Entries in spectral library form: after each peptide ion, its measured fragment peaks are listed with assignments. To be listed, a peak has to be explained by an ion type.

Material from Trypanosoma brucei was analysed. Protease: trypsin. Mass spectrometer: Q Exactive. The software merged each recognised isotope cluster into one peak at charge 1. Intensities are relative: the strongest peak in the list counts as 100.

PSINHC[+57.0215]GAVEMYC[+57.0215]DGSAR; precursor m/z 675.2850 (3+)
[102.055, 10] "imm(E)"
[104.054, 15] "imm(M)"
[110.072, 15] "imm(H)"
[133.043, 11] "imm(C(cam))"
[136.076, 100] "imm(Y)"
[145.061, 17] "GS internal"
[157.097, 9] "a2"
[158.093, 10] "y1-NH3"
[175.119, 26] "y1"
[185.093, 15] "b2"
[228.135, 28] "IN internal"
[246.156, 29] "y2"
[390.210, 67] "y4"
[505.238, 48] "y5"
[549.278, 9] "b5"
[648.244, 7] "y6-NH3"
[665.268, 96] "y6"
[766.330, 10] "b7"
[809.372, 31] "a8"
[828.332, 83] "y7"
[837.368, 98] "b8"
[908.441, 32] "a9"
[936.435, 36] "b9"
[959.371, 51] "y8"
[1065.481, 78] "b10"
[1088.417, 37] "y9"
[1196.510, 8] "b11"
Conf.: near certain